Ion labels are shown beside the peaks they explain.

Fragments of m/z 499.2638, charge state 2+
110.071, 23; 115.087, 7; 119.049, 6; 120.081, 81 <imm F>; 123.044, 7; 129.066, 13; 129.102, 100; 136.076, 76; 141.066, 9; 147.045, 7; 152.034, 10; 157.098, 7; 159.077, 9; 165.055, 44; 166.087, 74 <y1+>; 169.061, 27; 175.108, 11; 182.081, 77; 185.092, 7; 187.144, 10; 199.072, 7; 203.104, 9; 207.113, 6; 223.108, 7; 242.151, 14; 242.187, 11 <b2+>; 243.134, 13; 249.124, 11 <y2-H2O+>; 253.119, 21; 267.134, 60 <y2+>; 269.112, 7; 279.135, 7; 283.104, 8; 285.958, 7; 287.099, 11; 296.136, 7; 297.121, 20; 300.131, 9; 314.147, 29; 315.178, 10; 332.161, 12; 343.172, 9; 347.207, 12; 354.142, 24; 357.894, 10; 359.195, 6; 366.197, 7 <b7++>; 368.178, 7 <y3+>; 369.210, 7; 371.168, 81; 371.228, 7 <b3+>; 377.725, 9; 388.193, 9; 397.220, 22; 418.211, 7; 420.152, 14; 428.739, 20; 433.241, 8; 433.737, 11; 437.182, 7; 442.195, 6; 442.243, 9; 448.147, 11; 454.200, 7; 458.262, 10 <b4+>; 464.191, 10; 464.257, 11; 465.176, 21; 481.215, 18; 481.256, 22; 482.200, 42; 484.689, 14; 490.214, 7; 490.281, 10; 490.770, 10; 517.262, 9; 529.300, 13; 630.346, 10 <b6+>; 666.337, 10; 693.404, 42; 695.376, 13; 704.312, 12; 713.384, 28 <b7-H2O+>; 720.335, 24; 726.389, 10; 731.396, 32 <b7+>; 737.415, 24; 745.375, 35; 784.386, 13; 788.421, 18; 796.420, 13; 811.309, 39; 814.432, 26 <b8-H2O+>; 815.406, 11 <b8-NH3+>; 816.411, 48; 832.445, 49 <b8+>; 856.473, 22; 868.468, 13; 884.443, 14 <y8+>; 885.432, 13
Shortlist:
  IKESTATTF (confidence 99%)
PTMs: none
Formula: C44H72N10O16
Precursor error: +0.3 ppm
Explained intensity: 23%
Backbone bonds with an ion: 7 of 8
From protein: Protein YIPF4 (YIPF4, Q9BSR8)
Protein positions: 46-54
Protein's organism: Homo sapiens

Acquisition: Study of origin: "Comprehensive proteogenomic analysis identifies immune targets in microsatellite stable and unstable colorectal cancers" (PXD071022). organism=Homo sapiens. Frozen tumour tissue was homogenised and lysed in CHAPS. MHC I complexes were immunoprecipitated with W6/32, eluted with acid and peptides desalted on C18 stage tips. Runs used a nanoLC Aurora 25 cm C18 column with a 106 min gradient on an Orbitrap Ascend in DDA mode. Experimental condition: material: primary tumor tissue (colon); clinical group: colorectal adenocarcinoma; extract: HLA class I peptides (W6/32 immunoprecipitation). Protease: none. Tandem mass spectra were obtained on Orbitrap Ascend.